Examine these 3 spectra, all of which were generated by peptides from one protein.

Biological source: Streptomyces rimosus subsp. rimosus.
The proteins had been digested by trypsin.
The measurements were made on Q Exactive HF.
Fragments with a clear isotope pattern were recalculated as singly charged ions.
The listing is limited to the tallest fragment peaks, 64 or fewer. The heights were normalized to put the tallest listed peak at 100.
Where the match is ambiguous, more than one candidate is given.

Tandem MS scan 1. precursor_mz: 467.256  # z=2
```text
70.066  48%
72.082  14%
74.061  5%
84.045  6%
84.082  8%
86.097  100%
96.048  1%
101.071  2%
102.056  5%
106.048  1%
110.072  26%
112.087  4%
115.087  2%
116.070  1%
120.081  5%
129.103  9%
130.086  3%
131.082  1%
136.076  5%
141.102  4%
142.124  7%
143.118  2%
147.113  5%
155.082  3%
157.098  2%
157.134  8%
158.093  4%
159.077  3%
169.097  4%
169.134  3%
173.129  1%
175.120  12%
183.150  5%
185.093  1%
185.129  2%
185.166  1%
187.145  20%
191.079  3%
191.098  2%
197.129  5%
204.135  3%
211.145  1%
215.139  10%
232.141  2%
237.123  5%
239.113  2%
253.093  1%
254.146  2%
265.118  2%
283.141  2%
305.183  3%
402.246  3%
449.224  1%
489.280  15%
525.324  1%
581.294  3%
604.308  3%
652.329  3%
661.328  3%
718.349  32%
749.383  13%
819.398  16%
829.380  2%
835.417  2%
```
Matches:
#1 ALPAFETGK (prob. 0.99)
Peaks accounted for:
70.066  immonium P
74.061  immonium T
84.045  immonium E-H2O
84.082  immonium K-NH3
86.097  immonium L/I
102.056  immonium E
120.081  immonium F
129.103  y1-H2O
130.086  y1-NH3
131.082  internal TG-CO
141.102  internal PA-CO
147.113  y1
157.134  a2
159.077  internal TG
169.097  internal PA
183.150  internal LP-CO
185.129  b2
204.135  y2
211.145  internal LP
305.183  y3
581.294  y5
652.329  y6
749.383  y7

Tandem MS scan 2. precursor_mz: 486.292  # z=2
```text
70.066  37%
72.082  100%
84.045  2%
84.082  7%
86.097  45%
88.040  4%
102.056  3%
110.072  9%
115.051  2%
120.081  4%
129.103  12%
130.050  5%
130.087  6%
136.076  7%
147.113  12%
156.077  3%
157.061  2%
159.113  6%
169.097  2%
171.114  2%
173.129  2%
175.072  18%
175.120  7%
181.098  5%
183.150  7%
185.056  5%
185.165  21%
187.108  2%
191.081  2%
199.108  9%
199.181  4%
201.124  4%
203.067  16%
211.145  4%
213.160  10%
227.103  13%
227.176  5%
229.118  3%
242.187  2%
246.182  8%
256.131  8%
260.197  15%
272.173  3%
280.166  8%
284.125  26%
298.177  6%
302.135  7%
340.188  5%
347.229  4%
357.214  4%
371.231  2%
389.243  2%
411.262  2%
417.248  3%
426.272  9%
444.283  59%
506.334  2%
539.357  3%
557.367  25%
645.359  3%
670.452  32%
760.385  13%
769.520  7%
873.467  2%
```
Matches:
#1 DSVLLPTVK (prob. 0.99)
Peaks accounted for:
70.066  immonium P
72.082  immonium V
84.082  immonium K-NH3
86.097  immonium L/I
88.040  a1
129.103  y1-H2O
130.087  y1-NH3
147.113  y1
159.113  internal SV-CO
169.097  internal SV-H2O
171.114  internal PT-CO
173.129  internal TV-CO
175.072  a2
181.098  internal PT-H2O
183.150  internal LP-CO
185.056  b2-H2O
185.165  internal VL-CO
187.108  internal SV
199.108  internal PT
199.181  internal LL-CO
201.124  internal TV
203.067  b2
211.145  internal LP
213.160  internal VL
227.176  internal LL
246.182  y2
280.166  internal PTV-H2O
284.125  b3-H2O
298.177  internal PTV
302.135  b3
347.229  y3
411.262  internal LPTV
426.272  y4-H2O
444.283  y4
539.357  y5-H2O
557.367  y5
670.452  y6
769.520  y7

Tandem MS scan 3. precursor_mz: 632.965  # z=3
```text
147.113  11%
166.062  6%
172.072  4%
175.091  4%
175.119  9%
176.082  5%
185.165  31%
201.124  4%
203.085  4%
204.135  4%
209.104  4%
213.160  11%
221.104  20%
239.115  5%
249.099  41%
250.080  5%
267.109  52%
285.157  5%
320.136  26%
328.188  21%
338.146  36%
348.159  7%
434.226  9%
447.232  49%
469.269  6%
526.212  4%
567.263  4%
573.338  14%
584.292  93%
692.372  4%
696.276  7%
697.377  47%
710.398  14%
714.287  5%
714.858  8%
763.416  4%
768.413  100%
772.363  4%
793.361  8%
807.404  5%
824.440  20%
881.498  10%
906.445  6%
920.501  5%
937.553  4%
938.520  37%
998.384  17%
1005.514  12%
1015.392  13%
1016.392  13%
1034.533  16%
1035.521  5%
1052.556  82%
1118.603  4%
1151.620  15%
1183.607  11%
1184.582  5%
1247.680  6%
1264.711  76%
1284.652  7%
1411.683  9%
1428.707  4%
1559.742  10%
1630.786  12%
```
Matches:
#1 EHAMGSTMNGIALHGNTR (prob. 0.99)
Peaks accounted for:
172.072  internal NG
175.091  internal AM-CO
175.119  y1
203.085  internal AM
209.104  internal HA
239.115  a2
249.099  b2-H2O
267.109  b2
285.157  internal NGI
320.136  b3-H2O
338.146  b3
447.232  y4
526.212  b5
567.263  y5-NH3
584.292  y5
696.276  b7-H2O
697.377  y6
714.287  b7
714.858  y14^2+
768.413  y7
881.498  y8
920.501  y9-H2O
938.520  y9
998.384  b10-H2O
1016.392  b10
1052.556  y10
1183.607  y11
1284.652  y12
1411.683  y14-NH3
1428.707  y14
1559.742  y15
1630.786  y16

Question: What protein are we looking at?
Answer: Transketolase (tkt, A0ABY3Z9W4).

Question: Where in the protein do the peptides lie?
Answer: ALPAFETGK (361-369), EHAMGSTMNGIALHGNTR (435-452), DSVLLPTVK (622-630).

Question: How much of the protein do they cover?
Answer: 36 of 692 residues covered (5%).